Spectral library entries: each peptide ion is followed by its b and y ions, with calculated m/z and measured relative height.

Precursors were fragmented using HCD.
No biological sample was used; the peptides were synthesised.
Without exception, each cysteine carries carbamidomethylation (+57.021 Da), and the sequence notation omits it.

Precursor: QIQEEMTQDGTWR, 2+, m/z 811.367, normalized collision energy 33
175.119	40	y1
242.150	33	b2
361.198	16	y2
370.208	10	b3
462.246	9	y3
499.251	7	b4
519.267	100	y4
634.294	36	y5
762.353	34	y6
863.401	73	y7
994.441	66	y8
1123.484	62	y9
1252.526	68	y10
1380.585	73	y11

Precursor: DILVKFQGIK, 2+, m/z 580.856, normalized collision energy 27
147.113	48	y1
229.118	58	b2
260.197	12	y2
317.218	9	y3
342.202	76	b3
360.724	7	y6^2+
441.271	14	b4
466.800	100	y8^2+
523.342	31	y9^2+
592.345	39	y5
716.434	9	b6
720.440	76	y6
819.509	69	y7
901.514	11	b8
932.593	51	y8

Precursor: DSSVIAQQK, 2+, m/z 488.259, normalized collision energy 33
147.113	14	y1
203.066	15	b2
275.171	19	y2
290.098	10	b3
294.179	3	y5^2+
389.167	5	b4
403.230	10	y3
474.267	70	y4
587.351	100	y5
686.420	23	y6
773.452	27	y7
860.484	4	y8

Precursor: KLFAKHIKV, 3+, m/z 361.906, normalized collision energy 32
118.086	56	y1
242.186	44	b2
246.181	100	y2
248.666	50	y4^2+
348.232	11	y6^2+
359.265	28	y3
363.227	39	b6^2+
419.769	17	b7^2+
421.766	33	y7^2+
460.292	33	b4
478.308	22	y8^2+
496.324	67	y4
588.387	11	b5
624.419	28	y5
695.456	56	y6
725.446	22	b6
838.530	6	b7
842.525	28	y7

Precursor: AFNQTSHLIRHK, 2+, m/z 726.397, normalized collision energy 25
284.172	50	y2
440.273	75	y3
553.357	50	y4
617.344	75	y10^2+
653.344	100	b11^2+
666.441	25	y5
803.500	50	y6
890.532	50	y7
899.437	25	b8
991.580	50	y8
1012.521	50	b9
1168.622	50	b10

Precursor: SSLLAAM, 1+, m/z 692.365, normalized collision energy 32
150.058	23	y1
221.095	30	y2
288.155	100	b3
401.239	43	b4
472.277	23	b5
543.314	12	b6

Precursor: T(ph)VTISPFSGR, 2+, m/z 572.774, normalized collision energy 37
175.119	10	y1
232.140	2	y2
281.090	2	b2
282.150	4	y5^2+
319.172	3	y3
325.666	1	y6^2+
382.137	1	b3
466.241	3	y4
563.294	57	y5
650.326	100	y6
763.410	18	y7
864.457	17	y8

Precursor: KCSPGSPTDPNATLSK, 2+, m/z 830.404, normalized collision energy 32
147.113	7	y1
234.145	28	y2
289.133	20	b2
347.229	15	y3
376.165	27	b3
448.277	15	y4
519.314	5	y5
522.272	3	y10^2+
530.239	3	b5
571.251	5	b11^2+
606.769	12	b12^2+
617.271	20	b6
642.825	15	y13^2+
657.293	3	b13^2+
686.341	8	y14^2+
730.409	100	y7
815.372	5	b8
845.436	7	y8
930.399	57	b9
946.484	3	y9
1043.537	43	y10
1130.569	7	y11
1141.494	3	b11
1187.590	10	y12
1212.531	3	b12
1284.643	50	y13
1313.579	7	b13
1371.675	22	y14
1426.663	5	b14
1513.695	3	b15
1531.706	7	y15